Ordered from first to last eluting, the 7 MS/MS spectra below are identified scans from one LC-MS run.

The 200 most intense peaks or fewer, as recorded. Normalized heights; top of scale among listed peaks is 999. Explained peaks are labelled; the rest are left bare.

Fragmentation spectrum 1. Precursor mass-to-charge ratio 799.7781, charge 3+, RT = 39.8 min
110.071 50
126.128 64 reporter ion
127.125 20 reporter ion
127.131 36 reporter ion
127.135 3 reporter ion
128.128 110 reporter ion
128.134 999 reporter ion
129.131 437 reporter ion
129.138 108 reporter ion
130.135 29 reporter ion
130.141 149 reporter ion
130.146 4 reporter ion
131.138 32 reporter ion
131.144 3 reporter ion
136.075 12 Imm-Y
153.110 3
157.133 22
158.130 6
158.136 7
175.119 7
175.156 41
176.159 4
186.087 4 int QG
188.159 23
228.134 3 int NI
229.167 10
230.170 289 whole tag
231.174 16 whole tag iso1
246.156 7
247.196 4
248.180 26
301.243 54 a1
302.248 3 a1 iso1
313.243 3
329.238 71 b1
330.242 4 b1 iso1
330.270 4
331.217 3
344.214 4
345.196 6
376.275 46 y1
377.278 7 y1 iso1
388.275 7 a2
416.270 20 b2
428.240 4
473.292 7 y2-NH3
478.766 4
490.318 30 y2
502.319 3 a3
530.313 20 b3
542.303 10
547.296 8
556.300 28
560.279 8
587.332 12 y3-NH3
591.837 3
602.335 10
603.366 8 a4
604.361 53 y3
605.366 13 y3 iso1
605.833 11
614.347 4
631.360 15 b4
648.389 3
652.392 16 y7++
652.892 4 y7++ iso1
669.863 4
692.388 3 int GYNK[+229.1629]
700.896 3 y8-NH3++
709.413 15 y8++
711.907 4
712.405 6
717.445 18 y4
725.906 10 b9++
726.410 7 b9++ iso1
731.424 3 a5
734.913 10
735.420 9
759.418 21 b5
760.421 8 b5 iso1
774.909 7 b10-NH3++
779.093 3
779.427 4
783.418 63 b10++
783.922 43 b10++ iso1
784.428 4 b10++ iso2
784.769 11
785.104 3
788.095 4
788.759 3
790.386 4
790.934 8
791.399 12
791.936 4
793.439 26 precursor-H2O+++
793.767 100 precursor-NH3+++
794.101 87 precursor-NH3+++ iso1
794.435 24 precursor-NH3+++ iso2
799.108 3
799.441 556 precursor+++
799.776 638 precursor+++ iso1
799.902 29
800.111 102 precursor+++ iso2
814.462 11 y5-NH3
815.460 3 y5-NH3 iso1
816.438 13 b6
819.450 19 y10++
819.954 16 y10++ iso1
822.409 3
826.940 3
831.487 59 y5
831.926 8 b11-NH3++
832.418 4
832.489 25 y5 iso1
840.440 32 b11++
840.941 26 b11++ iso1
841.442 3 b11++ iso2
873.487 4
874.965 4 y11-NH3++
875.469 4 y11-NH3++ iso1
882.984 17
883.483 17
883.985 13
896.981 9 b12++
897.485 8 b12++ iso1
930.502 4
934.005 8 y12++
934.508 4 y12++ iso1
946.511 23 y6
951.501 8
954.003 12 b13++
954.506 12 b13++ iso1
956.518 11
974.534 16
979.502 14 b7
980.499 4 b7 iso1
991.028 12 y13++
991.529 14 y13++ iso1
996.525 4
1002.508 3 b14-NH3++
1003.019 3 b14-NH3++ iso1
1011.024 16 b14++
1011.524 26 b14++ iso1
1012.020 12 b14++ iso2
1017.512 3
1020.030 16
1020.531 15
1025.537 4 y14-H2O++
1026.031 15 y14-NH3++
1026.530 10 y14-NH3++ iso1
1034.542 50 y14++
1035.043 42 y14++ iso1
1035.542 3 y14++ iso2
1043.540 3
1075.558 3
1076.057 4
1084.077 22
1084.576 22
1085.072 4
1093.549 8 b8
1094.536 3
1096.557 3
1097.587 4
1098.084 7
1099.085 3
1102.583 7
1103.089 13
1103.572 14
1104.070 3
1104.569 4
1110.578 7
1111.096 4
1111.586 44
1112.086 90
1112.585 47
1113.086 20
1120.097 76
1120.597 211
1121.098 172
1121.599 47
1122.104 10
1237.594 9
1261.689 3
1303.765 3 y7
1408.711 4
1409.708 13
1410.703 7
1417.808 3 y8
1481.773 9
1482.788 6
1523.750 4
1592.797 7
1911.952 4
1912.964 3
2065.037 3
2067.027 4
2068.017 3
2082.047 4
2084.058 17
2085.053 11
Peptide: [+229.1629]-VSNTQGYNK[+229.1629]DNINNK[+229.1629] selected as M+1
Confidence: firm
Alternative assignments: n/a

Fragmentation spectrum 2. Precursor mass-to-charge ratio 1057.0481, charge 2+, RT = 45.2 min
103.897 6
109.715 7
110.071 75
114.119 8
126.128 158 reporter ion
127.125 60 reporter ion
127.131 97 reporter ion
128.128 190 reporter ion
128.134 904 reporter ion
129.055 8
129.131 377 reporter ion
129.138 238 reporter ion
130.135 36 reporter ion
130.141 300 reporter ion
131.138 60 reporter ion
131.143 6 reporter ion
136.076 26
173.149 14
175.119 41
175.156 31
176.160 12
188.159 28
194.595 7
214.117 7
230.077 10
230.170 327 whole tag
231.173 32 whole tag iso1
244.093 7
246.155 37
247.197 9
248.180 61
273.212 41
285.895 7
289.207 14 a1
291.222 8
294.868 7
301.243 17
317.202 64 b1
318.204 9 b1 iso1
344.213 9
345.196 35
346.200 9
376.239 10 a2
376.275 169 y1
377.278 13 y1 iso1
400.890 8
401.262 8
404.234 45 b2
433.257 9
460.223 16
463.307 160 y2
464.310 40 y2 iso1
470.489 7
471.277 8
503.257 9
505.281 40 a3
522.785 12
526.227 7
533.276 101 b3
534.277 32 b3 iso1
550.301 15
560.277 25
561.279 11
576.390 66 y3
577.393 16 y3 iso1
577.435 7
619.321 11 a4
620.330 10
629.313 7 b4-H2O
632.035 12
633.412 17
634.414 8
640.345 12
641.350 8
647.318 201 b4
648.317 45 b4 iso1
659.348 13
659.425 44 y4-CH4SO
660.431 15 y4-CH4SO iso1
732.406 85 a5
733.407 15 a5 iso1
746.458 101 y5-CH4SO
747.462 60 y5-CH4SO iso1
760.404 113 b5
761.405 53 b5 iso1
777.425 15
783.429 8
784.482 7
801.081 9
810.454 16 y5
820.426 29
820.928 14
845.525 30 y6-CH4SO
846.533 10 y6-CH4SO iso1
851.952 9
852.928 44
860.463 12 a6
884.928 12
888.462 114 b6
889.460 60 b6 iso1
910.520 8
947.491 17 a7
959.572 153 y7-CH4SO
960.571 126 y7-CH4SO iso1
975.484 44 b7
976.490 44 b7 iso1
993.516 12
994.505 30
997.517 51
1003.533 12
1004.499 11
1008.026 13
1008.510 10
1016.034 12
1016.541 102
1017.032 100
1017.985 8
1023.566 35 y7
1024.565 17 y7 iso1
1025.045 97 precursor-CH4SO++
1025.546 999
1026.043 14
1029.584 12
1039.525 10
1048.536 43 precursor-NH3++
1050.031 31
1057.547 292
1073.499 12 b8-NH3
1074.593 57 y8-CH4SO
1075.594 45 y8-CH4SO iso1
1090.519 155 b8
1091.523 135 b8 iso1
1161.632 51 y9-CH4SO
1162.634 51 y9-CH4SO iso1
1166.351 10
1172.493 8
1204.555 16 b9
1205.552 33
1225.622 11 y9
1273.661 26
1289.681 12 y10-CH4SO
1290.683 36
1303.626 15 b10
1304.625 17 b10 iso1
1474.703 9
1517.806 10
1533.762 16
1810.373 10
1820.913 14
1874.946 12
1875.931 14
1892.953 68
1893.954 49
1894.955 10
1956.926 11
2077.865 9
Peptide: [+229.1629]-SSENIQSN[+0.9840]NVSM[+15.9949]ISK[+229.1629]
Confidence: firm
Alternative assignments: n/a

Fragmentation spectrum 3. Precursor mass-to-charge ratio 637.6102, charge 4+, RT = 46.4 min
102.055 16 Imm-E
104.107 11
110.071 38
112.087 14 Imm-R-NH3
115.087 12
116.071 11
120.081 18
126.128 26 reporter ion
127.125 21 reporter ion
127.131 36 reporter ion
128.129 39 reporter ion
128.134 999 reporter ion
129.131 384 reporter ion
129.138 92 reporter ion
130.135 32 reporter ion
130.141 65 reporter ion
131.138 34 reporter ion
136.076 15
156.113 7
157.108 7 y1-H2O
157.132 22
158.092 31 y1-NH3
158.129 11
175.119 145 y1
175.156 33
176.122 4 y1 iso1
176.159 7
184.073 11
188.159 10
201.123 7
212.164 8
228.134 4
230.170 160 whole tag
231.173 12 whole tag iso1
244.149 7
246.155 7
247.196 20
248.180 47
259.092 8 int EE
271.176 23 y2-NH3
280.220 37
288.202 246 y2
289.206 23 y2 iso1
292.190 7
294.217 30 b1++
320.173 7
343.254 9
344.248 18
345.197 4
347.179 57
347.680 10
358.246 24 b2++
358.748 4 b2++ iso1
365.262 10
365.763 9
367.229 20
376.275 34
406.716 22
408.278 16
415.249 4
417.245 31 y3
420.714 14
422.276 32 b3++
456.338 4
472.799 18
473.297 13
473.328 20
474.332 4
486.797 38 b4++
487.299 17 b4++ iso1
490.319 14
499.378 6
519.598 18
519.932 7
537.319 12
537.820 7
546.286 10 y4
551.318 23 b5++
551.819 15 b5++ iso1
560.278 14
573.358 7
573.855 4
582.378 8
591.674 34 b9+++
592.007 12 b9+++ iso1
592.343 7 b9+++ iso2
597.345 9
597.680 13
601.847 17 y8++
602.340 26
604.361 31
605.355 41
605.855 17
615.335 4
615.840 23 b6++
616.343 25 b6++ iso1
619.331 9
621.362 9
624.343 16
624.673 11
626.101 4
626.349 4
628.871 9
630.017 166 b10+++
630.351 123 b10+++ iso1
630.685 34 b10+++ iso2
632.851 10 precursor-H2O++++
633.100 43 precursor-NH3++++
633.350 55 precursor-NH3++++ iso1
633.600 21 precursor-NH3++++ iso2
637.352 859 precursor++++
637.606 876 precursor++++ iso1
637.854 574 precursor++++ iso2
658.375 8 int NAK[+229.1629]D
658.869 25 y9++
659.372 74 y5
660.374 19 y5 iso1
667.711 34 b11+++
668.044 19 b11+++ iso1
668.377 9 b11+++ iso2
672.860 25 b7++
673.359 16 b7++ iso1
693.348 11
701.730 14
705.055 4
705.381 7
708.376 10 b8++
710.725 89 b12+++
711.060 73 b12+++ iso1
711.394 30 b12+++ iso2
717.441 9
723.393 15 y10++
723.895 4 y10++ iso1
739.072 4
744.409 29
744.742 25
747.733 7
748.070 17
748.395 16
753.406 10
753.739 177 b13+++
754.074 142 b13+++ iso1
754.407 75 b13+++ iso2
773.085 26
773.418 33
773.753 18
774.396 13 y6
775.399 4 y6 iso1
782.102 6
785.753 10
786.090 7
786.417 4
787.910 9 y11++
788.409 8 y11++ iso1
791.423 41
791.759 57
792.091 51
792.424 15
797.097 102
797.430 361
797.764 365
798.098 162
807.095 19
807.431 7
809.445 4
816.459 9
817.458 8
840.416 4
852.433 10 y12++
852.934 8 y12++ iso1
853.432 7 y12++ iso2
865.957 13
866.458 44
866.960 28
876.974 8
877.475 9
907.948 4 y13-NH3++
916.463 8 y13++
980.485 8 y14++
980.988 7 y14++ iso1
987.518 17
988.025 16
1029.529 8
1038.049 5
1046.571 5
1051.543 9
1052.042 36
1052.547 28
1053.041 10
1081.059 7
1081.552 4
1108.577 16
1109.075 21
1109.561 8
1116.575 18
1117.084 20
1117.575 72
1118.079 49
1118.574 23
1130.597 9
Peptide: [+229.1629]-K[+229.1629]QQEEENAK[+229.1629]DIEEIR selected as M+1
Confidence: firm
Alternative assignments: n/a

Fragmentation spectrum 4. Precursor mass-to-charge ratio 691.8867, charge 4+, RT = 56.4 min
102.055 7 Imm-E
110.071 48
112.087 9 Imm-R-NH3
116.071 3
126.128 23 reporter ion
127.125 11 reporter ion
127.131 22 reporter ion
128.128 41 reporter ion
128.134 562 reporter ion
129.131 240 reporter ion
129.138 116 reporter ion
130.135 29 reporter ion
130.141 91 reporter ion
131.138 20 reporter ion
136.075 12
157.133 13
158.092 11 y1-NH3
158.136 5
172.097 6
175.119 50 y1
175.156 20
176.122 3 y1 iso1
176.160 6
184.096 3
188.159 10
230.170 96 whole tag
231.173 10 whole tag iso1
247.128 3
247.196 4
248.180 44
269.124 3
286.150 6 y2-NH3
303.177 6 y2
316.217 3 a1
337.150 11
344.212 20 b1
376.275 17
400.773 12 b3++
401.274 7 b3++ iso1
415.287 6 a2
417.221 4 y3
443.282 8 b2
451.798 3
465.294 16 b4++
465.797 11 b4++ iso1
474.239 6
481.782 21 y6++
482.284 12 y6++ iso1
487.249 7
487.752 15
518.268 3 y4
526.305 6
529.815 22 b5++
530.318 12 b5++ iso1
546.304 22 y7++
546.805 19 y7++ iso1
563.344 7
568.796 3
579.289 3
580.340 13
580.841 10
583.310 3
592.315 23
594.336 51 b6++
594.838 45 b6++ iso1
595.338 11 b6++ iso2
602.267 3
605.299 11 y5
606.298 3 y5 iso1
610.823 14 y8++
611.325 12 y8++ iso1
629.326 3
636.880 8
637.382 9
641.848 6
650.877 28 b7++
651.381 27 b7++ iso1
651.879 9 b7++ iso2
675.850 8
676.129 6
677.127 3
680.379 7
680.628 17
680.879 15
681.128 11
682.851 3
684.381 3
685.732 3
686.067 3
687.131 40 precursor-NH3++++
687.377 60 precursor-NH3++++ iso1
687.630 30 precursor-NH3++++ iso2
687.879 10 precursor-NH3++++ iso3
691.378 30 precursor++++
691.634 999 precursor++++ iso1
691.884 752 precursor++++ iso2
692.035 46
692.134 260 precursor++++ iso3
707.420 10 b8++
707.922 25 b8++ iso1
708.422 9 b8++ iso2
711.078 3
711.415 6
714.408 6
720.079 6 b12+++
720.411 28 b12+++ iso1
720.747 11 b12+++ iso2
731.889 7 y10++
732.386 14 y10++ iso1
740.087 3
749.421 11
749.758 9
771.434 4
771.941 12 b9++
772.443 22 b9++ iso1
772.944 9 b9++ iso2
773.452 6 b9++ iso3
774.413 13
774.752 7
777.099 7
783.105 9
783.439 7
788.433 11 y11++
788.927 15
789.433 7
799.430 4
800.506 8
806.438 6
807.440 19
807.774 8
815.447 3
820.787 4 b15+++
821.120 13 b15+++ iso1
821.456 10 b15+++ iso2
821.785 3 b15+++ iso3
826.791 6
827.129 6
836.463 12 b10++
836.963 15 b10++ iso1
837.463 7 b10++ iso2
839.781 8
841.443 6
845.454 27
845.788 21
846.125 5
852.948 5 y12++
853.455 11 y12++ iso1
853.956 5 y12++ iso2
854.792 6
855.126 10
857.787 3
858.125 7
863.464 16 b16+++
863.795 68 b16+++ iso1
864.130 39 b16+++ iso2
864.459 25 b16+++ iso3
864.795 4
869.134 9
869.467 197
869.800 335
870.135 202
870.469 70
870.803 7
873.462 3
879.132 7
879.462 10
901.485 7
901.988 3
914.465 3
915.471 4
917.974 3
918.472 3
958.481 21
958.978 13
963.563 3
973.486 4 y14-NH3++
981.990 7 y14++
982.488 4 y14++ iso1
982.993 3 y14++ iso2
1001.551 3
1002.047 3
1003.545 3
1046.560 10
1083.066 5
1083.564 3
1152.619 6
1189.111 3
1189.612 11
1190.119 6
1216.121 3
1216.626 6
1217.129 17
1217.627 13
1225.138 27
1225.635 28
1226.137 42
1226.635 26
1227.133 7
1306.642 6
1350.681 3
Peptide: [+229.1629]-NVK[+229.1629]EEEILEEEK[+229.1629]STNQR selected as M+2
Confidence: firm
Alternative assignments: n/a

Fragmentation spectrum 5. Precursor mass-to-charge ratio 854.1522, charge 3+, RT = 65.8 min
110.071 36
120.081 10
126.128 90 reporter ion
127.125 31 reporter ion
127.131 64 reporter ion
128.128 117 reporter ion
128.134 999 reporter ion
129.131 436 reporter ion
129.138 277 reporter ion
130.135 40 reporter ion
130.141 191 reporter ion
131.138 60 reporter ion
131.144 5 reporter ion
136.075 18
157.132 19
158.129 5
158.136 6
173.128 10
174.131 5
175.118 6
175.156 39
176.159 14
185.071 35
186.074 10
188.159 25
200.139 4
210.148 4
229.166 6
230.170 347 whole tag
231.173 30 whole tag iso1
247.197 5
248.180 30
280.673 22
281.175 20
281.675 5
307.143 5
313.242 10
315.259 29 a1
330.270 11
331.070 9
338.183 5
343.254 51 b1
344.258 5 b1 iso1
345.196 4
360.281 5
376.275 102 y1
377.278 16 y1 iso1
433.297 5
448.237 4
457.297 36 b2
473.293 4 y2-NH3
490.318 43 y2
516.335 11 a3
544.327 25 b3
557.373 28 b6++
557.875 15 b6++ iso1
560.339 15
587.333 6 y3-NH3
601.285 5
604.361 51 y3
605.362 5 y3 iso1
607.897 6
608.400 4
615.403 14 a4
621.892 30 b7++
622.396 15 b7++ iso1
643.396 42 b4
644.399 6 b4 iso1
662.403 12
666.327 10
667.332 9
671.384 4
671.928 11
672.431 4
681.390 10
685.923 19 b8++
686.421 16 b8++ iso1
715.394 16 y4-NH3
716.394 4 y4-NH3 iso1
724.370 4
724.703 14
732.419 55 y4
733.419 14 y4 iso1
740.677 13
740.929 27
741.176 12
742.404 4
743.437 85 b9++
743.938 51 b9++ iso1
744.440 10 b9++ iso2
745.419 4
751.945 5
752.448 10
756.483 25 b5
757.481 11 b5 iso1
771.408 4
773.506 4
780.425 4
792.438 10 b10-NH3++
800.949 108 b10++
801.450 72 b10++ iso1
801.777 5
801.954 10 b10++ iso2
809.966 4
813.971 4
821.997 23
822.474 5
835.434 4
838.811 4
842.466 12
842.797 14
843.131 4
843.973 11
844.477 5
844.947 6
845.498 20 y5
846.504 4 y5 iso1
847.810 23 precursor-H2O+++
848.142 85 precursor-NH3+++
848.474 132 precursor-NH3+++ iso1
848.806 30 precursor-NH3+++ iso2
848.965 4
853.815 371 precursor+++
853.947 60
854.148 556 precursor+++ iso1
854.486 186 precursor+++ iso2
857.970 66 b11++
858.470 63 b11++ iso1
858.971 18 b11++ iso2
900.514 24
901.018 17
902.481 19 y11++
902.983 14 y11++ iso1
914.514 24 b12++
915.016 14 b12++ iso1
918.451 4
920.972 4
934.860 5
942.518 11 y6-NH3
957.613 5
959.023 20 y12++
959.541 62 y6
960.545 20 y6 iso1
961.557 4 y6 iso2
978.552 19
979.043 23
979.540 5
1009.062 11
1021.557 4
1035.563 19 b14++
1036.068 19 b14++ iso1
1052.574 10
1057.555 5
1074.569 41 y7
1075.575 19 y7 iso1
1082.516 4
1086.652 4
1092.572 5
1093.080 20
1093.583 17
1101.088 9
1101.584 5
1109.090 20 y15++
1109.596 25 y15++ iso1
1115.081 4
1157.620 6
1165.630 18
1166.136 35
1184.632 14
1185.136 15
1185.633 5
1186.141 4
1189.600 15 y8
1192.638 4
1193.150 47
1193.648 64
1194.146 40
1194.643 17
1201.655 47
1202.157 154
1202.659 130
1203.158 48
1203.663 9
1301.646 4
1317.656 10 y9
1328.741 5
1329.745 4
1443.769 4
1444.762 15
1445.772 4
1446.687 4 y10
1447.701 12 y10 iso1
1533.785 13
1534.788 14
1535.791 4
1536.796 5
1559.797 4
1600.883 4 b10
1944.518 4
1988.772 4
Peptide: [+229.1629]-LNSVIK[+229.1629]EQDDNIQNNK[+229.1629] selected as M+1
Confidence: firm
Alternative assignments: n/a

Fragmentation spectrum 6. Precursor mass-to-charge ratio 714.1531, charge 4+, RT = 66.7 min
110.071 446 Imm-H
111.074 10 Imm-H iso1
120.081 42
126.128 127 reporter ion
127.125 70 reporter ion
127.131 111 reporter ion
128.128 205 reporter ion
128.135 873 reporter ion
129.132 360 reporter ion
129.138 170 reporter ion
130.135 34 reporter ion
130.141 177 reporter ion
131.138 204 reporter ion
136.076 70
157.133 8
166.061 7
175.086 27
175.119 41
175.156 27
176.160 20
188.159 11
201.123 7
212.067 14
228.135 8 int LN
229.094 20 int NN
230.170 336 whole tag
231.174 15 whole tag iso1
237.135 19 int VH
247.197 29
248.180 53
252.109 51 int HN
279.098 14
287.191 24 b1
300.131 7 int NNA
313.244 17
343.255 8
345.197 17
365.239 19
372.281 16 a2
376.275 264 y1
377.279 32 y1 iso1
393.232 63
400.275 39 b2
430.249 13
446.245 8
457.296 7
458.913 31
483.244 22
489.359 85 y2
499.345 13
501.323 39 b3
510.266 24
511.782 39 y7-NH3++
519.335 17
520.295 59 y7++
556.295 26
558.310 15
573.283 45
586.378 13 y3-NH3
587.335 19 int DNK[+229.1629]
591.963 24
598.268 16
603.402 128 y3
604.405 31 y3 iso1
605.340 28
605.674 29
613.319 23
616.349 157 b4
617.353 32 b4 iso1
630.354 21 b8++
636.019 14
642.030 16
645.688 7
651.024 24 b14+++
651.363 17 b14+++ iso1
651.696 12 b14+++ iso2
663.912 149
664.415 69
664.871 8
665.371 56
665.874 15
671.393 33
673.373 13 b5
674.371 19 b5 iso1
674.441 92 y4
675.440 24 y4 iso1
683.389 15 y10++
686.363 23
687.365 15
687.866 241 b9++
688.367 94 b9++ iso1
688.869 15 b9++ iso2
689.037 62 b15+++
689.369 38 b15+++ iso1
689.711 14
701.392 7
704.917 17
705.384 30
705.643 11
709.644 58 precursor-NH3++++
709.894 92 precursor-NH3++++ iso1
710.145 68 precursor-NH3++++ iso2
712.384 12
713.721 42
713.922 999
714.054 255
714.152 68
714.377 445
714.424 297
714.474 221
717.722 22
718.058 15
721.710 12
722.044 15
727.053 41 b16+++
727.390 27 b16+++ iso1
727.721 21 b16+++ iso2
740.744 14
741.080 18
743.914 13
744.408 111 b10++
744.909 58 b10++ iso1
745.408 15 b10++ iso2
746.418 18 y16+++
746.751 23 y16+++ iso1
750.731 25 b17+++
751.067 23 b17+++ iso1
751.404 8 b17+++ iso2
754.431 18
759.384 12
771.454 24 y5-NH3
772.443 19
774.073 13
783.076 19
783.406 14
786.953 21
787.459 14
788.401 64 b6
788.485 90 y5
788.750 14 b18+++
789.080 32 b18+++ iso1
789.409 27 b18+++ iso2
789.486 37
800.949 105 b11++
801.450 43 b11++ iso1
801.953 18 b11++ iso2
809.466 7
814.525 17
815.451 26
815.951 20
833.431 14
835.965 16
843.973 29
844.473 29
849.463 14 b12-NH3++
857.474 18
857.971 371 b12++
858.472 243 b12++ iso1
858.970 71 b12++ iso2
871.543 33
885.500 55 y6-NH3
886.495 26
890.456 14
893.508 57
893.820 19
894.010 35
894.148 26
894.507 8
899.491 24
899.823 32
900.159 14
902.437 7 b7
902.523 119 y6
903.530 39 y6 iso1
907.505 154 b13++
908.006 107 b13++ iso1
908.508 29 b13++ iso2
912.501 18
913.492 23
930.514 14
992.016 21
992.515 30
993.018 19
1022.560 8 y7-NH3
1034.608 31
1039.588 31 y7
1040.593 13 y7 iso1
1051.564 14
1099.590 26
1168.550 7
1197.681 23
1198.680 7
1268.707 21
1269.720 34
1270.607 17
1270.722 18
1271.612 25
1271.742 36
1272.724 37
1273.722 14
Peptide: [+229.1629]-GITN[+0.9840]GDNK[+229.1629]DLLNVHNNANIK[+229.1629] selected as M+1
Confidence: good
Alternative assignments: n/a

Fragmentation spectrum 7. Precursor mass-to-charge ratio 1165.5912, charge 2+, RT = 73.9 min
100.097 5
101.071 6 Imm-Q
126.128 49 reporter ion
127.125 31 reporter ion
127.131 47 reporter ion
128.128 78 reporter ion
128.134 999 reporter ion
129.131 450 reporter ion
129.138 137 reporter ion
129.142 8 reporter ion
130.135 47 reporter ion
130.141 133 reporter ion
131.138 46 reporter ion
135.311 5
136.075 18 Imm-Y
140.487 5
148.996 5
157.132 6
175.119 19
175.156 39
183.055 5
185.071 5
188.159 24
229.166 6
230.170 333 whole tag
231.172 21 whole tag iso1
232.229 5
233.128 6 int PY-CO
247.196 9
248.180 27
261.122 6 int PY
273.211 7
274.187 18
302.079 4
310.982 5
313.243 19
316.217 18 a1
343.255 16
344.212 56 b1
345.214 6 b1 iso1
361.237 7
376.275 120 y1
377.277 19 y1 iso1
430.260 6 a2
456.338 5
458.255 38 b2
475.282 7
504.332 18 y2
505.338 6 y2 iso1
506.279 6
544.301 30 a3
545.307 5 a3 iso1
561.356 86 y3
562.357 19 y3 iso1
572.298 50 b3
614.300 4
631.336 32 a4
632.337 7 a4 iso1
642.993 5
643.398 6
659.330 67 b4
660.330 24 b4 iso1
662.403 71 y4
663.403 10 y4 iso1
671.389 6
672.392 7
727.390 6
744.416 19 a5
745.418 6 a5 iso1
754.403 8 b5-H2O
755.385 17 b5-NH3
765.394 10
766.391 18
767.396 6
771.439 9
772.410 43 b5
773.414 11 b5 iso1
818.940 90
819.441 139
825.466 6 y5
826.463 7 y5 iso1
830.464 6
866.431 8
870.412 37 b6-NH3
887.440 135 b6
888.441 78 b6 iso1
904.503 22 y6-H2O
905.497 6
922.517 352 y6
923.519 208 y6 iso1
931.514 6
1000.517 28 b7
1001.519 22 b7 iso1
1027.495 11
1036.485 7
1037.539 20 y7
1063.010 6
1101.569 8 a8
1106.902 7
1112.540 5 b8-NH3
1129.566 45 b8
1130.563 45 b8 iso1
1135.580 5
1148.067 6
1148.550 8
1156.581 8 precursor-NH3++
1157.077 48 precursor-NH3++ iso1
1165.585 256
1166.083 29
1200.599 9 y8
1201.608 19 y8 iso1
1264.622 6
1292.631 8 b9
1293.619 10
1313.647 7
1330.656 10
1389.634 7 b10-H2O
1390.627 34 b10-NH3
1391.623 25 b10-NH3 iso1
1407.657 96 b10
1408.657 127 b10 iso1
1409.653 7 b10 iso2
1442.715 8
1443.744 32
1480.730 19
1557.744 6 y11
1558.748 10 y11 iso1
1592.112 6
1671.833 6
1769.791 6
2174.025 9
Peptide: [+229.1629]-NNNSIDLEYDPYTGQK[+229.1629] selected as M+1
Confidence: firm
Alternative assignments: n/a

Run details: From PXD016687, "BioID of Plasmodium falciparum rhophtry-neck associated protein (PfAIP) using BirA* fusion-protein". Sample source (organism): Plasmodium falciparum. Experimental condition: material: schizont-infected erythrocytes; genotype: PfAIP-2xFKBP-GFP with mCherry-FRB-BirA* ligase; extract: streptavidin enrichment of biotinylated proteins; method: TMT labelling, nanoLC-MS/MS Q Exactive Plus, positive DDA; mixed samples: rapalog-treated and untreated. Proteins were proteolysed with trypsin.